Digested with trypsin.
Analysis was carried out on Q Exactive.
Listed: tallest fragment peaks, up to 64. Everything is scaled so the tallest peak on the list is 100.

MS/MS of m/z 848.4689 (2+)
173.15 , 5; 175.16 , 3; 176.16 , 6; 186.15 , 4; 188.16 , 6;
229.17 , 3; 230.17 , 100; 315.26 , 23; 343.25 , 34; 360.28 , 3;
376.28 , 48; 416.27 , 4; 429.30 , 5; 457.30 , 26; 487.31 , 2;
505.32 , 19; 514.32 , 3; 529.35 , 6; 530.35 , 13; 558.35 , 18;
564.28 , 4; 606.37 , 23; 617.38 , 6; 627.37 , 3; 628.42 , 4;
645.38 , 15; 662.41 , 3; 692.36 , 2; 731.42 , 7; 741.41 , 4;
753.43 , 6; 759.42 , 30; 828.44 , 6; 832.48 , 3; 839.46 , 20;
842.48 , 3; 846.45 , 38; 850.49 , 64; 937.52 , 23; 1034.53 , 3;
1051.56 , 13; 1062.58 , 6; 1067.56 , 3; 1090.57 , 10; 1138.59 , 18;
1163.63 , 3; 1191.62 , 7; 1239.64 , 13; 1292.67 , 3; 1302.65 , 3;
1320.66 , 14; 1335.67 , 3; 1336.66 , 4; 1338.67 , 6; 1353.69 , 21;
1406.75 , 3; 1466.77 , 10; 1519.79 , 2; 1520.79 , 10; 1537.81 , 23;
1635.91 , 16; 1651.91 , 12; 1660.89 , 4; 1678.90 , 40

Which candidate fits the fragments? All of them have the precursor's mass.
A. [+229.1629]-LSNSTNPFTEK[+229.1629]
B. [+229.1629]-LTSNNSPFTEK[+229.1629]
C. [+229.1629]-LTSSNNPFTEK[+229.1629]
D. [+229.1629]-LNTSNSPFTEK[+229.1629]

[+229.1629]-LNTSNSPFTEK[+229.1629], option D. Matched b and y fragment ions: 11 for A, 15 for B, 11 for C and 19 for D.

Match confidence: 0.99
Peaks accounted for: 230.17 tag ion, 850.49 y5, 376.28 y1, 846.45 b6, 343.25 b1, 759.42 b5, 457.30 b2, 606.37 y3, 937.52 y6, 315.26 a1, 1353.69 y10, 839.46 parent-H2O^2+, 505.32 y2, 558.35 b3, 1138.59 y8, 645.38 b4, 1320.66 b10, 530.35 a3, 1239.64 y9, 1051.56 y7, 1090.57 b8, 731.42 a5, 1191.62 b9, 753.43 y4, 1062.58 a8, 617.38 a4, 828.44 b6-H2O, 429.30 a2, 1336.66 y10-NH3, 741.41 b5-H2O, 832.48 y5-H2O, 1034.53 y7-NH3, 627.37 b4-H2O, 1292.67 a10, 1302.65 b10-H2O, 1335.67 y10-H2O, 1163.63 a9, 487.31 y2-H2O